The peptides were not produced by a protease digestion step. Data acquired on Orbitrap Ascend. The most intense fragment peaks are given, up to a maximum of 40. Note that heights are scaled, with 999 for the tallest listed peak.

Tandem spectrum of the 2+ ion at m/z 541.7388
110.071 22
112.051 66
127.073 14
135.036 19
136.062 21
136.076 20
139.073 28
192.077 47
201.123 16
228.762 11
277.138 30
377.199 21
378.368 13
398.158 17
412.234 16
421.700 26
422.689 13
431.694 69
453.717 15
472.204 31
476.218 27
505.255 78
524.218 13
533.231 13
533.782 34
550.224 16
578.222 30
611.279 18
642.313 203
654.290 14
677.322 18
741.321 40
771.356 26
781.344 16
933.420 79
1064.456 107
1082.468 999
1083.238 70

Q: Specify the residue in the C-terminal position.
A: Methionine, M.

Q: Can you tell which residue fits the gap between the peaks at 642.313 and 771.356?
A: Spacing 129.043 -> glutamate (E), residue mass 129.043.

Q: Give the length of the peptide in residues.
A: Its length is 9 residues.

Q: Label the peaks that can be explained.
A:
| m/z | ion |
|---|---|
| 377.199 | y3 |
| 505.255 | y4 |
| 642.313 | y5 |
| 771.356 | y6 |
| 421.700 | y7(2+) |
| 578.222 | b5 |
| 431.694 | b7(2+) |
| 933.420 | b8 |
| 422.689 | b7-H2O(2+) |
| 550.224 | a5 |
| 533.231 | precursor-NH3(2+) |
| 1082.468 | precursor |
| 110.071 | Imm-H |

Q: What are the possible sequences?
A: (-17.03)-QEAEHQRAM
Chance of being right: 99%
Could also be: none close

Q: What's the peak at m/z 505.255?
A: Ion: y4. m/z: 505.255. Corresponds to the last 4 residues (QRAM), charge 1+.

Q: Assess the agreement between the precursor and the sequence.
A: The calculated m/z comes out at 541.7378, for an error of +1.8 ppm.

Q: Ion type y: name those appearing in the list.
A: y3, y4, y5, y6 and y7.

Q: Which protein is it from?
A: Ras GTPase-activating-like protein IQGAP1 (IQGAP1, P46940), residues 1416 to 1424.